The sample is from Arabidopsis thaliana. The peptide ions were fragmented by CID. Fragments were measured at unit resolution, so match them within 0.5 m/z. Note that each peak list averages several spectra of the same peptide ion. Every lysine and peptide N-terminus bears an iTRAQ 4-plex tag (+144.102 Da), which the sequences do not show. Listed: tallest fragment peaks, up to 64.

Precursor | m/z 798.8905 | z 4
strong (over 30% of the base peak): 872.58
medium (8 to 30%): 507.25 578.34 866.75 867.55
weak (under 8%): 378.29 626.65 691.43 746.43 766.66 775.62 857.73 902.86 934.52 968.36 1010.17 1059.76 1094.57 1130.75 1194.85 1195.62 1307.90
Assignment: EGNDLYM(ox)EM(ox)KESGVINEQNLAESK (probable, 90%)
Modified residues: oxidation on M7 and oxidation on M9
Molecular formula: C125[13C]9H218N33[15N]3O49S2
Intensity explained: 72%
Bond coverage: 7 of 23
Protein: ATP synthase subunit beta, chloroplastic (atpB, P19366)
Location: 208-231
Protein's organism: Arabidopsis thaliana
Fragment ions: 378.29 y2, 507.25 y3, 578.34 y4, 691.43 y5, 902.86 b13^2+, 1130.75 b17^2+, 1194.85 b18^2+, 872.58 y20-H2O^3+ or b20^3+